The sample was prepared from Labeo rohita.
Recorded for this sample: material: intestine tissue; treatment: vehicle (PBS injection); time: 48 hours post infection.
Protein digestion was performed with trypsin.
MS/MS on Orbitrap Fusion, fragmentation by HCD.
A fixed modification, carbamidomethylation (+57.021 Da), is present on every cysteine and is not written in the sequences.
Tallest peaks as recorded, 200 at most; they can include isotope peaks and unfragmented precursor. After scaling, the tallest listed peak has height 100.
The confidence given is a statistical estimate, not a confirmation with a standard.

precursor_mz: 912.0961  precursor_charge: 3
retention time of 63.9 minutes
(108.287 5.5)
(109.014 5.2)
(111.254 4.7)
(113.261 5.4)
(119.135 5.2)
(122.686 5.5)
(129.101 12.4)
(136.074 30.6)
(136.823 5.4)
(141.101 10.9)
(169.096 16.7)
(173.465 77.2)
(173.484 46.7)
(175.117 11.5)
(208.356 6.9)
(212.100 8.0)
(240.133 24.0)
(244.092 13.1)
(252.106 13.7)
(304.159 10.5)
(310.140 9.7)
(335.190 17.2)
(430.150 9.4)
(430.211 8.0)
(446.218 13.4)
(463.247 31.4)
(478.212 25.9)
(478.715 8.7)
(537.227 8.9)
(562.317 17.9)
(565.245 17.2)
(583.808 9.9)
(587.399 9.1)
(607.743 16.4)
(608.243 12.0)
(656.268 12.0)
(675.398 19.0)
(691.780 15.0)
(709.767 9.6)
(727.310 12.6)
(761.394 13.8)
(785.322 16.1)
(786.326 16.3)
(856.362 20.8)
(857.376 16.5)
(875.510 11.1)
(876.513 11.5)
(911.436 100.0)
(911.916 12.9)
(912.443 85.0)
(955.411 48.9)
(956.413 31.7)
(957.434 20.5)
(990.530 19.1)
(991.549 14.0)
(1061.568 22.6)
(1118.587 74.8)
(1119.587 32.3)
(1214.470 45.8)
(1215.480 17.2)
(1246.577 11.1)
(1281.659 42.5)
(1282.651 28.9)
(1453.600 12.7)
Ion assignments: y11 1118.59 | b11 1214.47 | y12 1281.66 | y11 M+1 1119.59 | y4 463.25 | imm. Y 136.07 | y12 M+1 1282.65 | PAA internal 240.13 | y10 1061.57 | b8 856.36 | y9 990.53 | y6 675.40 | y5 562.32 | b11 M+1 1215.48 | y3 335.19 | b5 565.25 | PA internal 169.10 | b11^2 607.74 | b7 M+1 786.33 | b7 785.32 | b13^2 691.78 | b2 252.11 | y4-NH3 446.22 | DQ internal 244.09 | b14 1453.60 | b14^2 727.31 | y1-H2O 129.10 | b12^2 656.27 | b11^2 M+1 608.24 | y8 M+1 876.51 | y8 875.51 | PA-CO internal 141.10 | ADQD internal 430.15
Leading candidate: NHNAQGYADQDPAAYGADSLLVQTSK
Probability correct: 99%
Alternatives: none found
Monoisotopic mass: 2733.2631 Da
Explained intensity: 52%
Cleavages seen: 16 of 25
Protein's organism: Labeo rohita
Precursor neutral mass: 2733.266 Da